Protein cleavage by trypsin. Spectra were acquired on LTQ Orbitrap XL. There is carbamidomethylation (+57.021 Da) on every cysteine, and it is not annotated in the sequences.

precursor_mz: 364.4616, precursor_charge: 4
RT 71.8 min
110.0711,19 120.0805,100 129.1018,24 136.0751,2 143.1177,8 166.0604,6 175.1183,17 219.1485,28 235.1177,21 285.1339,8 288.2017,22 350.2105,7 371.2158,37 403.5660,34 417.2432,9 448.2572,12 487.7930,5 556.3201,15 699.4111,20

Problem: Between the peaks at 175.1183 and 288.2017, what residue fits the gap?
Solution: The gap comes to 113.0834. The residue that fits is leucine or isoleucine (L/I), residue mass 113.0841.

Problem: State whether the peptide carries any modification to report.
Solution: None to report.

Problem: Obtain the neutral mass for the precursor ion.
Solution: It comes to 1453.817 Da, via (m/z − 1.00728) × 4.

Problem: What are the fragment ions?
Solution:
175.1183  y1+ +R
288.2017  y2+ +L
417.2432  y3+ +E
699.4111  y6+ +PGK
350.2105  y6++
487.7930  y8++ +FK
556.3201  y9++ +H
371.2158  y9+++
403.5660  y10+++ +P
219.1485  a2+
235.1177  PH internal
285.1339  HF internal
110.0711  Imm-H
120.0805  Imm-F

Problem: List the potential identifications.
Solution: {"FVPHFKPGKELR": 0.99}

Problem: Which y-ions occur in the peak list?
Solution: y1, y2, y3, y6, y8, y9 and y10.

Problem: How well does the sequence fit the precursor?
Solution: The m/z calculates to 364.4621, so the error is -1.4 ppm.